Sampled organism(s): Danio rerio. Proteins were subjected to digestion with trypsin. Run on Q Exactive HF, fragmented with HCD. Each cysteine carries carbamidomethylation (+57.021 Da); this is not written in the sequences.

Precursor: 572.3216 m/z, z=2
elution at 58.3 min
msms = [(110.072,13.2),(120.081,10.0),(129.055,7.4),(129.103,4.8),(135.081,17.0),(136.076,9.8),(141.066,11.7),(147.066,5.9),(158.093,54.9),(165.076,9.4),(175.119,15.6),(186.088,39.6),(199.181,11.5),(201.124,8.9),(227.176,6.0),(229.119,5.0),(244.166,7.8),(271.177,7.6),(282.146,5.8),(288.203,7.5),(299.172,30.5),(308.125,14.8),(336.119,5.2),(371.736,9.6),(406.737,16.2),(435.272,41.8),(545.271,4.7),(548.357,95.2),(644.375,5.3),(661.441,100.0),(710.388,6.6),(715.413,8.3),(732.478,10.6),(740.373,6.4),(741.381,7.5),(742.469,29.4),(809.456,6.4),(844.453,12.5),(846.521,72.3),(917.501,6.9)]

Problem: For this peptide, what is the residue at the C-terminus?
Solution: Arginine, R.

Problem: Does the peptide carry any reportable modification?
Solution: No, there is none to report.

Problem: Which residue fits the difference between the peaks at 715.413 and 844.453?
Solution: The spacing of 129.040 matches glutamate (E), whose residue mass is 129.043.

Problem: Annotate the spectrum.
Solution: {"y1": 175.119, "y2": 288.203, "y6": 644.375, "y7": 715.413, "y8": 844.453, "b2": 201.124, "y1-NH3": 158.093, "y2-NH3": 271.177}

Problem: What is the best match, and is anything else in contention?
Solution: LSVEADIAGLR
Confidence: 0.99

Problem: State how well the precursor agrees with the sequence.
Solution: The calculated m/z is 572.3220, so the error is -0.8 ppm.